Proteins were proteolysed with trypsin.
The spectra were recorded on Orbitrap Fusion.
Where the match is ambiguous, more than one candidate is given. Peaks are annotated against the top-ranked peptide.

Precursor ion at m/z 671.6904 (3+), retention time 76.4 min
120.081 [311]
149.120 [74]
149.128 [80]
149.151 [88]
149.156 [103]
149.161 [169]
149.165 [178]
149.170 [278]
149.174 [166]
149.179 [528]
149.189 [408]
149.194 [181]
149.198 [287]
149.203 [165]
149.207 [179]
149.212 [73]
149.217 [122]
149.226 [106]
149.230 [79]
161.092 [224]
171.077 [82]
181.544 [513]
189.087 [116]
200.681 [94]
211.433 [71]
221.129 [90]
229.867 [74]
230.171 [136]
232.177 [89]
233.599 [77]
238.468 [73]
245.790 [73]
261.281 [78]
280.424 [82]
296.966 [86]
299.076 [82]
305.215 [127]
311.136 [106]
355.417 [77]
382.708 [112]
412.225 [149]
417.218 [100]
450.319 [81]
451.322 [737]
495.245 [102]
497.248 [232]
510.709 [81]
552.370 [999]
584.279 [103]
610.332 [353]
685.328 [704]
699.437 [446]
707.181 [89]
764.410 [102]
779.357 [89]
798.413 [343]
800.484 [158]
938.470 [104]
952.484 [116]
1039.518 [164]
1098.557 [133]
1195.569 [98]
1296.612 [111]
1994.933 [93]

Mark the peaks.
451.322 = y1; 552.370 = y2; 699.437 = y3; 800.484 = y4; 189.087 = b2; 685.328 = b7; 798.413 = b8; 952.484 = b10; 1039.518 = b11; 171.077 = b2-H2O; 1195.569 = b13-H2O; 1296.612 = b14-H2O; 161.092 = a2; 497.248 = int PGRAD; 610.332 = int PGRADL; 120.081 = immonium F; 305.215 = cleaved tag

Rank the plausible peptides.
TSPGRADLPGSSSTFTK(+304.21), 0.99

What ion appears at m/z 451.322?
m/z 451.322 is y1: the last residue (K), charge 1+.

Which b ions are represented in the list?
b2, b7, b8, b10 and b11.

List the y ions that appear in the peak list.
y1, y2, y3 and y4.

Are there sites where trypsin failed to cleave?
1 missed, following R5.